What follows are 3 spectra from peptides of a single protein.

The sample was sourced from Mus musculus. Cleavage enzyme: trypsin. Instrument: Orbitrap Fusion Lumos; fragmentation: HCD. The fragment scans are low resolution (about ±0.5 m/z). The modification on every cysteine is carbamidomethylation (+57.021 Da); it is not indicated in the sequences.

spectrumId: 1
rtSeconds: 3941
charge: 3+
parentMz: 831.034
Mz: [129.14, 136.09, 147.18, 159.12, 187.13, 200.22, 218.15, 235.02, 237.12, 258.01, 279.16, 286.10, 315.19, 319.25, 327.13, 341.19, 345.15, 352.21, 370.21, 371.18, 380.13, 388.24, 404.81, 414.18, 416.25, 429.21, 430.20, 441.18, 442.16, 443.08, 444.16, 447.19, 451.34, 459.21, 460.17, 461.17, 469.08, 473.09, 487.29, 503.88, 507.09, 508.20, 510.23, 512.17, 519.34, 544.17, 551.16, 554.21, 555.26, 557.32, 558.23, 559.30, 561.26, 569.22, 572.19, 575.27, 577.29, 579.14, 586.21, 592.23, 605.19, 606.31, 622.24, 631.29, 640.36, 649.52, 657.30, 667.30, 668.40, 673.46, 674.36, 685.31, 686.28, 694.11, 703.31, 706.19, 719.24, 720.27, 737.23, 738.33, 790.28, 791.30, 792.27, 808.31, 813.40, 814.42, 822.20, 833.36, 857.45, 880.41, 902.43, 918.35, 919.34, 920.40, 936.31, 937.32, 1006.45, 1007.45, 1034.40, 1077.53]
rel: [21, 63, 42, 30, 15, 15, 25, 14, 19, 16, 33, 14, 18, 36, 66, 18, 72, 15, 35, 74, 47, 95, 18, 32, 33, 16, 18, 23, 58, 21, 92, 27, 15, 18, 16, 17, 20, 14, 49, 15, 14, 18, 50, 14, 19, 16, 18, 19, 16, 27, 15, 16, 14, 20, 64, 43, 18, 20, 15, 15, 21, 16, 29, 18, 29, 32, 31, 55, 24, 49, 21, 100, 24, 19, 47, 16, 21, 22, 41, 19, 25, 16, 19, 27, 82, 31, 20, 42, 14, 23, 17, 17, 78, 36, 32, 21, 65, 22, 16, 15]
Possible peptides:
  QGSDAYDAQTYDVASSEQQQTAK, 0.99
Fragment ions:
136.09 → imm(Y)
147.18 → y1
218.15 → y2
319.25 → y3
388.24 → b4
429.21 → y4-H2O
430.20 → y4-NH3
441.18 → b5-H2O
447.19 → y4
459.21 → b5
503.88 → y9++
557.32 → y5-H2O
575.27 → y5
605.19 → b6-NH3
622.24 → b6
703.31 → y6
737.23 → b7
738.33 → b7 isotope
790.28 → b8-H2O
791.30 → b8-H2O isotope
808.31 → b8
902.43 → y8-NH3
918.35 → b9-H2O
919.34 → y8
920.40 → y8 isotope
936.31 → b9
937.32 → b9 isotope
1006.45 → y9
1007.45 → y9 isotope
1077.53 → y10

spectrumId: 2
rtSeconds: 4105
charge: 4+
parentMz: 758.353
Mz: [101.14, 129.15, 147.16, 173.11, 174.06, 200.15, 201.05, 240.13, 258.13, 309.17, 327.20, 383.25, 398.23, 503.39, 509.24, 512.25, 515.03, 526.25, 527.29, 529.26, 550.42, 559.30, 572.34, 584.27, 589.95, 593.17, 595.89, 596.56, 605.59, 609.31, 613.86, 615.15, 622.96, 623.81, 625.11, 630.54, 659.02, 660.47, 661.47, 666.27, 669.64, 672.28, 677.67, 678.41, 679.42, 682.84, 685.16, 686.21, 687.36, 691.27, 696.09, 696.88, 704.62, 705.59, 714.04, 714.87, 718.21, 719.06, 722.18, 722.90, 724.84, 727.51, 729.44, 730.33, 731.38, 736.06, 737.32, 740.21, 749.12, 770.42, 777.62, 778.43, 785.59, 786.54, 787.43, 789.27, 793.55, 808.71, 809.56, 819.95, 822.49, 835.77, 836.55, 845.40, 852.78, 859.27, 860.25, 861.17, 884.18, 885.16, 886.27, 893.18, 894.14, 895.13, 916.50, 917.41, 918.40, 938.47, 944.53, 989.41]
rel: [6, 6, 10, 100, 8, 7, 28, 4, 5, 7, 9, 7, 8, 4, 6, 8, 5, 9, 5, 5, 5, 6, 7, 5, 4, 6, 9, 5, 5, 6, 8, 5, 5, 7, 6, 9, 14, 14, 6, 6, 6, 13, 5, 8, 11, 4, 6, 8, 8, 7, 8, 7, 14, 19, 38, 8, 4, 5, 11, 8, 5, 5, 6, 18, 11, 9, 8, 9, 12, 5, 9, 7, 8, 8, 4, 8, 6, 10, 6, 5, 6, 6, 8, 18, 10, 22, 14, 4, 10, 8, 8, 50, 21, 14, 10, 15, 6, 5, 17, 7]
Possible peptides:
  TVGTDRETEQEPTQAQVEDADAFEHVK, 0.99
Fragment ions:
147.16 → y1
173.11 → a2
201.05 → b2
258.13 → b3
383.25 → y3
512.25 → y4
595.89 → y16+++
630.54 → y11++ or b6
672.28 → b12++
714.04 → b13-H2O++
722.90 → b13++
730.33 → y6
731.38 → y6 isotope
822.49 → b15++
845.40 → y7
886.27 → b16++
893.18 → y16++
916.50 → y8
989.41 → b9

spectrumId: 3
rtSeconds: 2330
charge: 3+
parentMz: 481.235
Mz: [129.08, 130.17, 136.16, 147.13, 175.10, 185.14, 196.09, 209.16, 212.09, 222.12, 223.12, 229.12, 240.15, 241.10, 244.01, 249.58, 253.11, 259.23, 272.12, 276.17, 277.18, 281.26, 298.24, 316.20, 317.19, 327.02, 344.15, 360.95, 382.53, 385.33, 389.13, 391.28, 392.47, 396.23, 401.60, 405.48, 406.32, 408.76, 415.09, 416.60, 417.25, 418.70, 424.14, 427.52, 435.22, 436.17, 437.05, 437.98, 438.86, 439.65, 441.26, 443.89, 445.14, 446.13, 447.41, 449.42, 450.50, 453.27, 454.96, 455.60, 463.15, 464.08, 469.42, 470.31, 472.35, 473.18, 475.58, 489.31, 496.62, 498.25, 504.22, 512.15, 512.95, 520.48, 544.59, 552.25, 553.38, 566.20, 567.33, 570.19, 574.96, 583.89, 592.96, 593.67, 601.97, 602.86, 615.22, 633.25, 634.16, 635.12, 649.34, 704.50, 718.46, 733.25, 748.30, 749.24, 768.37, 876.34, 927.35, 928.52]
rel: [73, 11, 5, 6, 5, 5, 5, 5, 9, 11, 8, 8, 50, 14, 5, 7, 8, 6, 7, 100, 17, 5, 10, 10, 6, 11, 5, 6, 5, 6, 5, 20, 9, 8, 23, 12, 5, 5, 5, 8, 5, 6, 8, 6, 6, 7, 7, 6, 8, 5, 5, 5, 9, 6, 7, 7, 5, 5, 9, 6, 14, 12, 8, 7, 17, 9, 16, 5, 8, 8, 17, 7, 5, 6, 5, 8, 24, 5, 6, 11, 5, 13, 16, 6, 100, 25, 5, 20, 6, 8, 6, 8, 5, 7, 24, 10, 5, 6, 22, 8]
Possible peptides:
  (-17.03)-QKPNDKDELDTR, 0.99
Fragment ions:
175.10 → y1
212.09 → a2
222.12 → b2-H2O
240.15 → b2
276.17 → y2
391.28 → y3
405.48 → b7++
438.86 → y7++
504.22 → y4
553.38 → y9++
566.20 → b5
583.89 → b10++
592.96 → y10-H2O++
601.97 → y10++
633.25 → y5
634.16 → y5 isotope
748.30 → y6
749.24 → y6 isotope
876.34 → y7

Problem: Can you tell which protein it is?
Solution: Midasin (Mdn1, A2ANY6).